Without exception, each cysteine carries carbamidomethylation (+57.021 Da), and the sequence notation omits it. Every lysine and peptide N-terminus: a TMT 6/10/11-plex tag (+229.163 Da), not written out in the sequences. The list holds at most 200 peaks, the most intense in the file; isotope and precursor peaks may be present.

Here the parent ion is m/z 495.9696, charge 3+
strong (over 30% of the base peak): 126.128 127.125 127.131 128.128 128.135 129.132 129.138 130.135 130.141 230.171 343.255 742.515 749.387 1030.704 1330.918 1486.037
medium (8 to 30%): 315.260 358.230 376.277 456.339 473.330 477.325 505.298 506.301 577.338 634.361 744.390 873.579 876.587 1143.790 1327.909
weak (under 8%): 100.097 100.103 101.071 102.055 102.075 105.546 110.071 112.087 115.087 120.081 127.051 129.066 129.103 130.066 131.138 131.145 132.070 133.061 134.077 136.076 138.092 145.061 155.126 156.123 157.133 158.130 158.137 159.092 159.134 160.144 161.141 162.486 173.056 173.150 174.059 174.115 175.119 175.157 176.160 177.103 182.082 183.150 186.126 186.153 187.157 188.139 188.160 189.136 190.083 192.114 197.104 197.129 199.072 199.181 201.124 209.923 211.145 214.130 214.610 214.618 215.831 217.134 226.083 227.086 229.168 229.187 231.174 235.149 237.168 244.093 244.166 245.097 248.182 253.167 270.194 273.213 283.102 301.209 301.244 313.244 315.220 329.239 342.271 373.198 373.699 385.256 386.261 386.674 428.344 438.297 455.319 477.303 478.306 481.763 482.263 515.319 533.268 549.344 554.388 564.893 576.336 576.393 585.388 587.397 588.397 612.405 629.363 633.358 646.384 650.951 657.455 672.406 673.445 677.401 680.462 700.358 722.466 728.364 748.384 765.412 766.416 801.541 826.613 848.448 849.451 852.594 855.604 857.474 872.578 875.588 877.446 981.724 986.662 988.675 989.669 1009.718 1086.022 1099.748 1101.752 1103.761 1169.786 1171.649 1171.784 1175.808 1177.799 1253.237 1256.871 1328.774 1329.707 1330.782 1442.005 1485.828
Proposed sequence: VWNDLRPK [0.90]
Modified residues: only the fixed ones
Calculated monoisotopic mass: 1484.8869 Da
Protein match: Sorting nexin-8 (SNX8, Q9Y5X2)
Species: Homo sapiens
Measured neutral mass: 1484.887 Da
Residues whose order the peaks leave open: none
Peak annotations: 112.087 is Imm-R-NH3 | 126.128 is reporter ion | 127.125 is reporter ion | 127.131 is reporter ion | 128.128 is reporter ion | 128.135 is reporter ion | 129.132 is reporter ion | 129.138 is reporter ion | 130.135 is reporter ion | 130.141 is reporter ion | 131.138 is reporter ion | 131.145 is reporter ion | 159.092 is Imm-W | 230.171 is cleaved tag | 231.174 is cleaved tag isotope | 237.168 is y2^2+ | 301.244 is a1 | 315.220 is y3^2+ | 329.239 is b1 | 376.277 is y1 | 455.319 is y2-H2O | 473.330 is y2 | 515.319 is b2 | 612.405 is y3-NH3 | 629.363 is b3 | 742.515 is y4 | 744.390 is b4 | 857.474 is b5

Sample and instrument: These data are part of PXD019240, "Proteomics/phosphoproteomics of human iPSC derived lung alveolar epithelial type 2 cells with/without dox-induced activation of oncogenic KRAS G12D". Taxon: Homo sapiens. Recorded for this sample: strain: iPSC line with NKX2-1 GFP and SFTPC tdTomato reporters; material: iPSC-derived alveolar epithelial type 2 cells; genotype: doxycycline-inducible KRAS G12D in AAVS1; extract: whole proteome; tmt mix: doxycycline vs vehicle. Protease for the digest: trypsin. What were the spectra measured on? Q Exactive HF-X. These are deconvoluted peaks, so an ion of higher charge, the precursor included, can appear at its 1+ m/z.